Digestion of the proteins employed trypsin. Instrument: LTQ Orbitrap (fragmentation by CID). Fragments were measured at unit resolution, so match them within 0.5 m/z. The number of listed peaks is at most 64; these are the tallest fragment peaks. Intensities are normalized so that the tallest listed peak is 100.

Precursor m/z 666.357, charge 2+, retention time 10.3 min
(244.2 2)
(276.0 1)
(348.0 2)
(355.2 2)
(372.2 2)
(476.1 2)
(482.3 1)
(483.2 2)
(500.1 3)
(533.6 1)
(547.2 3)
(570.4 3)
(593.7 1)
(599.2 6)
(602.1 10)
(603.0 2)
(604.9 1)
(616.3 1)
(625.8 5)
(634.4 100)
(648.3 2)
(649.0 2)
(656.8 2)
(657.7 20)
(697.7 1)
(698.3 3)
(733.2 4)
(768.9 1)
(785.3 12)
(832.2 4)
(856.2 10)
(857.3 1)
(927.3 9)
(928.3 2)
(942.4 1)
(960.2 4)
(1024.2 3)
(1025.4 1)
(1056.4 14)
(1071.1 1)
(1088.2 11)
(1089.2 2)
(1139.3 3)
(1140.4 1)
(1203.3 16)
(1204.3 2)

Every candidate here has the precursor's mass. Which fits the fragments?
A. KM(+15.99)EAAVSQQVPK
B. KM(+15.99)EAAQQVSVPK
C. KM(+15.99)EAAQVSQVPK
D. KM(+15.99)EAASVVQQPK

Answer: D (KM(+15.99)EAASVVQQPK). For the b and y ions, the match counts are 14 for A, 13 for B, 13 for C and 20 for D.

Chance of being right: 99%
Ions assigned: 244.2 -> y_2 | 355.2 -> y_3-NH3 | 476.1 -> b_4 | 483.2 -> y_4-NH3 | 500.1 -> y_4 | 547.2 -> b_5 | 599.2 -> y_5 | 602.1 -> y_11^2+ | 634.4 -> b_6 | 698.3 -> y_6 | 733.2 -> b_7 | 785.3 -> y_7 | 832.2 -> b_8 | 856.2 -> y_8 | 857.3 -> y_8 isotope | 927.3 -> y_9 | 928.3 -> y_9 isotope | 960.2 -> b_9 | 1056.4 -> y_10 | 1088.2 -> b_10 | 1089.2 -> b_10 isotope | 1203.3 -> y_11 | 1204.3 -> y_11 isotope